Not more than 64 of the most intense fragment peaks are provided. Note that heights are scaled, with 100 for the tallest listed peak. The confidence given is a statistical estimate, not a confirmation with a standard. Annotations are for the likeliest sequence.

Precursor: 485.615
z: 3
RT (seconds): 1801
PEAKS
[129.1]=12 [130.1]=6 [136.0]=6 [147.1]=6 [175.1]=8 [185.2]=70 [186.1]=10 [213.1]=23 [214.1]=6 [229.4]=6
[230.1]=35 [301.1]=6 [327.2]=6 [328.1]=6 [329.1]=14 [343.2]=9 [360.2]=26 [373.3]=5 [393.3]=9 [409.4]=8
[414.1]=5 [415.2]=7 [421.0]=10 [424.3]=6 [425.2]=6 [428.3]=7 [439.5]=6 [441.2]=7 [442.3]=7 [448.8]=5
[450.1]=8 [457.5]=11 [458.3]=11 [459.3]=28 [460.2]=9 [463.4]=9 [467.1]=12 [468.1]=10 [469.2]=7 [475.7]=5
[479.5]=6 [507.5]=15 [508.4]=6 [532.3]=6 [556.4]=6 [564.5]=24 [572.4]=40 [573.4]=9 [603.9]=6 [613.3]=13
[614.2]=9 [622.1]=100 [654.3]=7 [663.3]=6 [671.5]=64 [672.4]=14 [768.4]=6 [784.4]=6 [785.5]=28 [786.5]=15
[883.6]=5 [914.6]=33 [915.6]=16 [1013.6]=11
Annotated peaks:
175.1 → y1
185.2 → a2
213.1 → b2
230.1 → y4++
343.2 → y3-NH3
360.2 → y3
393.3 → y7++
424.3 → b4-H2O
425.2 → b4-NH3
448.8 → y8-H2O++
458.3 → y8++
459.3 → y4
460.2 → y4 13C
507.5 → y9++
564.5 → y10++
572.4 → y5
573.4 → y5 13C
622.1 → y11++
671.5 → y12++ or y6
768.4 → y7-NH3
784.4 → b7
785.5 → y7
786.5 → y7 13C
883.6 → b8
914.6 → y8
915.6 → y8 13C
1013.6 → y9
Top candidate: IVDNVENVIVGKR, probability 0.99
Modifications: none
Calculated mass: 1453.8253 Da
Matched intensity: 68%
Bond coverage: 10 of 12
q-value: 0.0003
Protein match: ATPase associated with various cellular activities AAA_3 (Ccel_1709, B8I2R7)
Residues: 14-26
Organism: Ruminiclostridium cellulolyticum
Measured neutral mass: 1453.823 Da

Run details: Sample details: organism: Ruminiclostridium cellulolyticum + Desulfovibrio vulgaris + Methanospirillum hungatei + Methanosaeta concilii; strain: H10 + Hildenborough + JF-1 + GP6; material: cells (quad-culture cell pellet); medium: modified VM medium with 10 g/L cellulose. The enzyme used for digestion was trypsin. Run on LTQ Orbitrap Elite, fragmented with HCD. MS2 resolution: low (0.5 m/z tolerance).